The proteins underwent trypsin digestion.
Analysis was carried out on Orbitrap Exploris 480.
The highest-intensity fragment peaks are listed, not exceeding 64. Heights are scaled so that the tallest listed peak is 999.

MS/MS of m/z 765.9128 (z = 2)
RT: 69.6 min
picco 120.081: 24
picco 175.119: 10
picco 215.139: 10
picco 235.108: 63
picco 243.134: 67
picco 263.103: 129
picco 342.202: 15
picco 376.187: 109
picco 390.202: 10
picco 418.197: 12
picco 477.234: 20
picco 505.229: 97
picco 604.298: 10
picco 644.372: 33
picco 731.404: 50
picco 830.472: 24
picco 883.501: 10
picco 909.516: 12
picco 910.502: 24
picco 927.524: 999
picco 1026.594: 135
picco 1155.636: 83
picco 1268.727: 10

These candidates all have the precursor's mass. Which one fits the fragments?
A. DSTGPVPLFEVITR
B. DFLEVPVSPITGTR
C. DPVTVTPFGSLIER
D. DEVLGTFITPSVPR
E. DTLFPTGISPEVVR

Answer: B
Match counts for b and y ions: 1 for A, 12 for B, 1 for C, 1 for D and 2 for E.

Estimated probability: 99%
Matched peaks:
mz,ion
175.119,y(1) +R
644.372,y(6)
731.404,y(7) +S
830.472,y(8) +V
927.524,y(9) +P
1026.594,y(10) +V
1155.636,y(11) +E
1268.727,y(12) +L
263.103,b(2) +DF
376.187,b(3) +L
505.229,b(4) +E
604.298,b(5) +V
909.516,y(9)-H2O
910.502,y(9)-NH3
235.108,a(2)
477.234,a(4)
215.139,int IT
243.134,int LE
342.202,int LEV
390.202,int FLE
120.081,immonium F